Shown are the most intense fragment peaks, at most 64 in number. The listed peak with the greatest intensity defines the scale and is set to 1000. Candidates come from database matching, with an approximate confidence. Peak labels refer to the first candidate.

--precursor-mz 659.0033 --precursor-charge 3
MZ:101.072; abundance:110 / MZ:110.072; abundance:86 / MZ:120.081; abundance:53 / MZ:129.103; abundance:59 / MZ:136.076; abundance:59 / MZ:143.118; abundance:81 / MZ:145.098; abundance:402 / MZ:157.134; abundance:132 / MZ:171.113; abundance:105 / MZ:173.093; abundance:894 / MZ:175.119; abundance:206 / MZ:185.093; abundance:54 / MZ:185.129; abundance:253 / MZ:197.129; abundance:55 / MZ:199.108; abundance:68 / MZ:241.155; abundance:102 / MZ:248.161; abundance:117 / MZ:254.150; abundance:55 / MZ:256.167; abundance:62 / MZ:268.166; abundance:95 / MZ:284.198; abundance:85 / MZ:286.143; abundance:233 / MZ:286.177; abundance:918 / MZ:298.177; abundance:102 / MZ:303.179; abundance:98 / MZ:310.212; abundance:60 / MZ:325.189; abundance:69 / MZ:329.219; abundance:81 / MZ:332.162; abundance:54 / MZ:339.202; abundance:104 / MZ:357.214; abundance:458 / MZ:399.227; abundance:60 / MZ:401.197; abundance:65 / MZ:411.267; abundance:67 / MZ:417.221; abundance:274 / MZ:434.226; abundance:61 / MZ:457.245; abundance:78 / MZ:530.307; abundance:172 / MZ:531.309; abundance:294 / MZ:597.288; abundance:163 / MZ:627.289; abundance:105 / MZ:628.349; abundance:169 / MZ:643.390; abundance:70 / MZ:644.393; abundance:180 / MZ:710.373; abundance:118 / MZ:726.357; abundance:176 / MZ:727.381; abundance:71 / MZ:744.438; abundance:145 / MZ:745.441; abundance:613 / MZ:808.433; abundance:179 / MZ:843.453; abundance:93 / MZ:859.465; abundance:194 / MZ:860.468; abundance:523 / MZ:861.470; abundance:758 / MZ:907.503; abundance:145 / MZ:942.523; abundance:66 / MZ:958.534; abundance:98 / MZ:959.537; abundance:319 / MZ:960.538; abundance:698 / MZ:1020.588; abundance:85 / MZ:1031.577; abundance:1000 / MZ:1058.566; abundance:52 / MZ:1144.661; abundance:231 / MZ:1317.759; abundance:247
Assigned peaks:
y2 248.16
y4 434.23
y5 597.29
y6 710.37
b6 627.29
b7 726.36
y1-H2O 129.10
y3-H2O++ 173.09
Imm-Q 101.07
Imm-H 110.07
Imm-F 120.08
Imm-Y 136.08
Best candidate: AAAHFEVPSQNLIYADTK (confidence 0.90)
PTMs: none | Formula: C89H135N23O28 | Precursor mass error: +1.7 ppm | Bonds covered: 6 of 17 | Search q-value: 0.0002 | From protein: Acyl-homoserine lactone acylase QuiP (quiP, A0ABY3Z5H8) | Location: 538-555 | Order not fixed by the main ion series: A1-E6, P8-L12, A15-D16, T17-K18

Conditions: The sample was obtained from Streptomyces rimosus subsp. rimosus. Sample conditions: material: cells. The sample was digested using trypsin. The instrument in this experiment was Q Exactive HF. The software merged each recognised isotope cluster into one peak at charge 1.